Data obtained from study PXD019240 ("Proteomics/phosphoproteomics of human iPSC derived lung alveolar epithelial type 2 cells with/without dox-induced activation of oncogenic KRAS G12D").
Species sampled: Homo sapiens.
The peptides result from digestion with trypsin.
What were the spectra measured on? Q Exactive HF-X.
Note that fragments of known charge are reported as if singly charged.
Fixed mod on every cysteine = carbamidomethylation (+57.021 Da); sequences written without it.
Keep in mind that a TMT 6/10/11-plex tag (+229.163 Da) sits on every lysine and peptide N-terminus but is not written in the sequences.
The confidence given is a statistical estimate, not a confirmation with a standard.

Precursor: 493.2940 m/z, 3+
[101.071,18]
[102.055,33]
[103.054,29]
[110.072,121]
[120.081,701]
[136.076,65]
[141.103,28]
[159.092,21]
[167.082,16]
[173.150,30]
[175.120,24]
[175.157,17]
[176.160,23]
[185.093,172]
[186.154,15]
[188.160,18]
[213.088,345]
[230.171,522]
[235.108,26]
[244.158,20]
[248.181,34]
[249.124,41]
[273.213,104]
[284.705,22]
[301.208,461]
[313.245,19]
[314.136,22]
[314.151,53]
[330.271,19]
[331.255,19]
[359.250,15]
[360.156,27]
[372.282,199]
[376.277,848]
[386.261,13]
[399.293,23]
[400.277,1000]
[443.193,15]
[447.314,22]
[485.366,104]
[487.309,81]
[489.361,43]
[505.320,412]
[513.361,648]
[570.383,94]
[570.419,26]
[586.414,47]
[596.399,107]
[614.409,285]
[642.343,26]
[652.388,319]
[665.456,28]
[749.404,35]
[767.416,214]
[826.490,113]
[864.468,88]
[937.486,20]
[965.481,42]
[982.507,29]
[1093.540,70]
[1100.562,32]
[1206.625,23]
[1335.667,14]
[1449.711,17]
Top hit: AVITPDFEK
Est. probability: 99%
Lower-ranked matches: none close
Modified residues: only the fixed ones
Molecular formula: C63[13C]8H114N12[15N]2O19
Calculated monoisotopic mass: 1476.8594 Da
Explained intensity: 85%
Cleavages seen: 8 of 8
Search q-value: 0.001
Protein: Deoxynucleotidyltransferase terminal-interacting protein 2 (DNTTIP2, Q5QJE6)
Taxon: Homo sapiens
Neutral mass: 1476.860 Da
Residues whose order the peaks leave open: none
Identified fragments: 376.277 -> y1 +K, 505.320 -> y2 +E, 652.388 -> y3 +F, 767.416 -> y4 +D, 864.468 -> y5 +P, 301.208 -> b1 +A, 400.277 -> b2 +V, 513.361 -> b3 +I, 614.409 -> b4 +T, 826.490 -> b6 +PD, 359.250 -> y1-NH3, 487.309 -> y2-H2O, 244.158 -> y2-H2O++, 749.404 -> y4-H2O, 596.399 -> b4-H2O, 273.213 -> a1, 372.282 -> a2, 485.366 -> a3, 586.414 -> a4, 185.093 -> int PD-CO, 213.088 -> int PD, 314.136 -> int TPD, 360.156 -> int PDF, 102.055 -> imm(E), 120.081 -> imm(F), 230.171 -> tag ion